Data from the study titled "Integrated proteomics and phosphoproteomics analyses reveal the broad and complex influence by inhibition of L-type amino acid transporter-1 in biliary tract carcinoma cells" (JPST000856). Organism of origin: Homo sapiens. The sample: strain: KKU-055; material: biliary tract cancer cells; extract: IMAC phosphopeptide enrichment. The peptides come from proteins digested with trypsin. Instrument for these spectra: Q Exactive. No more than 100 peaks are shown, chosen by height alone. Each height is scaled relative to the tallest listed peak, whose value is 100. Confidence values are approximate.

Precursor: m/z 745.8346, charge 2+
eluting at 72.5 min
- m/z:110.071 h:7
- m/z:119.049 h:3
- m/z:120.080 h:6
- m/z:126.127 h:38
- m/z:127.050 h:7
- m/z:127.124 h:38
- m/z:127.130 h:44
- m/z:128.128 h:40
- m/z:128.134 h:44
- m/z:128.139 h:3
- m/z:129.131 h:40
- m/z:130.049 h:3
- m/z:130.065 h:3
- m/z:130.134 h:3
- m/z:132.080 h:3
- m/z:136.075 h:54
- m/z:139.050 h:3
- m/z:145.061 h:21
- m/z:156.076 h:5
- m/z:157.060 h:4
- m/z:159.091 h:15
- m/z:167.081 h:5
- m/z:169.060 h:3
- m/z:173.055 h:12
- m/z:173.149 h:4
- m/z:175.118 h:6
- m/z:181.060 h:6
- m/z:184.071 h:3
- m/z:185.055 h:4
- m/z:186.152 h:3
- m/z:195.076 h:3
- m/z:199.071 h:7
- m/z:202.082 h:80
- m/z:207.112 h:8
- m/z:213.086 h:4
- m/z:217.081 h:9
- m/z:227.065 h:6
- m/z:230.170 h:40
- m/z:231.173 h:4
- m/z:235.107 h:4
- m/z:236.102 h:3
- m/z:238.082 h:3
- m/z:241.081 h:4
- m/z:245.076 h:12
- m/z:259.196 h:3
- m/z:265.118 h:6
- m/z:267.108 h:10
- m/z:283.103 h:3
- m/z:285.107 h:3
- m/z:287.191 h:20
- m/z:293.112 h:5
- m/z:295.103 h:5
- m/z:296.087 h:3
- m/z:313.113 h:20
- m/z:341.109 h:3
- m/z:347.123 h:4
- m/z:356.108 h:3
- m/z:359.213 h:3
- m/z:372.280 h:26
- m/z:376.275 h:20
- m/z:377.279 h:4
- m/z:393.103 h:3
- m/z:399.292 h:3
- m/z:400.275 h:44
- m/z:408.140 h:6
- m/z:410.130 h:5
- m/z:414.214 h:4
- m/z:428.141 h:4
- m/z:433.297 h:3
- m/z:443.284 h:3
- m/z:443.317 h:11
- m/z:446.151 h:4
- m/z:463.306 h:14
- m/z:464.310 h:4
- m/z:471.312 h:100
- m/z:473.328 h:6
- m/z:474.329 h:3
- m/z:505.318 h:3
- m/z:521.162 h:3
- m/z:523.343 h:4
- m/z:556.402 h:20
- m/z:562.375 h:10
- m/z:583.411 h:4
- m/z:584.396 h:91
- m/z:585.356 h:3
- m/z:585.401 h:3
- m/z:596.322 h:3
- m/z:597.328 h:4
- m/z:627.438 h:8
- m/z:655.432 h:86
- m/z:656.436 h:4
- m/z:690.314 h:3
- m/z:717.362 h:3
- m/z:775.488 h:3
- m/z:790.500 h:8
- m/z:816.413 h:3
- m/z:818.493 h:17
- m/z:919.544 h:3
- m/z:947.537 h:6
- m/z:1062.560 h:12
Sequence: [+229.1629]-GIAIAYEDEGS[+79.9663]G (99%)
Chemical formula: C58[13C]4H97N13[15N]O26P
Monoisotopic mass: 1489.6541 Da
Precursor error: +0.4 ppm
Intensity explained: 76%
Bond coverage: 8 of 11
Observed mass: 1489.655 Da
Residues the ladder does not order: E9-G12
Peak assignments:
- b1, 287.191
- b2, 400.275
- b3, 471.312
- b4, 584.396
- b5, 655.432
- b6, 818.493
- b7, 947.537
- b8, 1062.560
- y2-H3PO4, 145.061
- y3-H3PO4, 202.082
- y5-H3PO4, 446.151
- a1, 259.196
- a2, 372.280
- a3, 443.317
- a4, 556.402
- a5, 627.438
- a6, 790.500
- a7, 919.544
- internal AY-CO, 207.112
- internal ED-CO, 217.081
- internal ED-H2O, 227.065
- internal AY, 235.107
- internal ED, 245.076
- internal YE-CO, 265.118
- internal YE, 293.112
- internal YED, 408.140
- Y immonium, 136.075
- cleaved tag, 230.170
- tag reporter, 126.127
- tag reporter, 127.124
- tag reporter, 127.130
- tag reporter, 128.128
- tag reporter, 128.134
- tag reporter, 128.139
- tag reporter, 129.131
- tag reporter, 130.134
- cleaved tag isotope, 231.173
- b4 isotope, 585.401
- b5 isotope, 656.436